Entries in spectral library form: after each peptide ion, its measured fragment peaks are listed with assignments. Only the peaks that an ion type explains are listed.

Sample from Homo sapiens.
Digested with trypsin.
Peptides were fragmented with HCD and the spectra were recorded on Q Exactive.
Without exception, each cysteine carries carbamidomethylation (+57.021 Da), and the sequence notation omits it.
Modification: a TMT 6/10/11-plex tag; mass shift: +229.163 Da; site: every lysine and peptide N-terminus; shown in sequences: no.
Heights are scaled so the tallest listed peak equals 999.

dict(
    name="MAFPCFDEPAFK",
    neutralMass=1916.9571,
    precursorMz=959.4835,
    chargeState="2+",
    peak_list=[(120.081, 113, "imm F"), (230.170, 999, "cleaved tag"), (333.216, 126, "a1"), (361.211, 322, "b1"), (376.276, 302, "y1"), (404.254, 94, "a2"), (432.248, 497, "b2"), (520.189, 80, "int PCFD"), (523.345, 147, "y2"), (551.321, 183, "a3"), (579.316, 384, "b3"), (691.435, 406, "y4"), (802.467, 85, "y5-H2O"), (820.480, 150, "y5"), (935.510, 61, "y6"), (1098.499, 97, "b7"), (1339.658, 189, "y9")]
)
Estimated confidence: secure

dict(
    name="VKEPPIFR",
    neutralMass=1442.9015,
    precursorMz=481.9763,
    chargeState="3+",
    peak_list=[(112.087, 158, "imm R-NH3"), (120.081, 421, "imm F"), (158.093, 294, "y1-NH3"), (175.120, 999, "y1"), (230.171, 975, "cleaved tag"), (301.244, 119, "a1"), (305.161, 99, "y2-NH3"), (329.240, 119, "b1"), (343.751, 175, "b2++"), (408.274, 634, "b3++"), (456.800, 521, "b4++"), (505.330, 118, "b5++"), (561.869, 163, "b6++"), (612.353, 134, "y5-NH3"), (629.378, 565, "y5")]
)
Estimated confidence: secure

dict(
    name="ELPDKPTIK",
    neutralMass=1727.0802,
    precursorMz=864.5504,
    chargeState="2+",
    peak_list=[(230.171, 999, "cleaved tag"), (331.219, 169, "a1"), (359.213, 460, "b1"), (376.277, 429, "y1"), (444.303, 118, "a2"), (472.299, 322, "b2"), (489.363, 76, "y2"), (522.865, 399, "y5++"), (620.380, 32, "b7++"), (628.905, 185, "y7++"), (669.460, 75, "y4-H2O"), (676.920, 64, "b8++"), (684.378, 327, "b4"), (685.454, 116, "y8++"), (687.463, 379, "y4"), (855.547, 26, "prec-H2O++"), (1041.645, 103, "b5"), (1044.729, 255, "y5"), (1256.806, 273, "y7"), (1352.810, 31, "b8")]
)
Estimated confidence: secure

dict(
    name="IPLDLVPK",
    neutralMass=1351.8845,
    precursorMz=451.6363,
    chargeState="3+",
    peak_list=[(230.171, 401, "cleaved tag"), (237.169, 156, "y2++"), (315.260, 177, "a1"), (326.171, 115, "int PLD"), (343.254, 419, "b1"), (376.276, 398, "y1"), (473.329, 972, "y2"), (553.394, 48, "b3"), (668.419, 999, "b4"), (781.502, 137, "b5")]
)
Estimated confidence: secure

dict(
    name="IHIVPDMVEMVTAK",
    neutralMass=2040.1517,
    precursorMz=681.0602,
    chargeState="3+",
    peak_list=[(104.053, 151, "imm M"), (110.072, 536, "imm H"), (185.092, 128, "int PD-CO"), (201.124, 89, "int VT"), (213.088, 454, "int PD"), (230.171, 817, "cleaved tag"), (297.203, 124, "b3++"), (343.255, 194, "b1"), (344.129, 301, "int PDM"), (346.738, 236, "b4++"), (376.277, 874, "y1"), (386.261, 116, "b5-H2O++"), (447.315, 419, "y2"), (452.778, 407, "b6++"), (480.315, 520, "b2"), (518.299, 224, "b7++"), (548.363, 827, "y3"), (572.241, 106, "int PDMVE"), (593.401, 565, "b3"), (647.432, 325, "y4"), (692.468, 999, "b4"), (778.472, 199, "y5"), (904.558, 146, "b6"), (907.517, 162, "y6"), (1035.595, 86, "b7")]
)
Estimated confidence: secure

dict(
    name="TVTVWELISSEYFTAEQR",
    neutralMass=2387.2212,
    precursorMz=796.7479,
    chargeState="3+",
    peak_list=[(102.055, 191, "imm E"), (120.081, 145, "imm F"), (136.076, 153, "imm Y"), (158.093, 46, "y1-NH3"), (159.092, 409, "imm W"), (173.129, 32, "int VT-CO"), (175.119, 175, "y1"), (199.071, 45, "int SE-H2O"), (201.123, 60, "int VT"), (217.082, 38, "int SE"), (230.170, 197, "cleaved tag"), (286.151, 86, "y2-NH3"), (303.178, 241, "y2"), (316.128, 122, "int WE"), (331.217, 59, "b1"), (430.286, 111, "b2"), (432.220, 76, "y3"), (503.257, 120, "y4"), (513.326, 82, "b3-H2O"), (531.335, 283, "b3"), (602.408, 61, "a4"), (604.306, 188, "y5"), (612.393, 113, "b4-H2O"), (630.403, 821, "b4"), (751.371, 238, "y6"), (788.487, 67, "a5"), (816.478, 456, "b5"), (914.436, 293, "y7"), (917.535, 69, "a6"), (945.524, 999, "b6"), (1043.472, 109, "y8"), (1058.608, 311, "b7"), (1130.510, 174, "y9"), (1199.527, 44, "y10-H2O"), (1217.544, 400, "y10"), (1330.628, 73, "y11")]
)
Estimated confidence: secure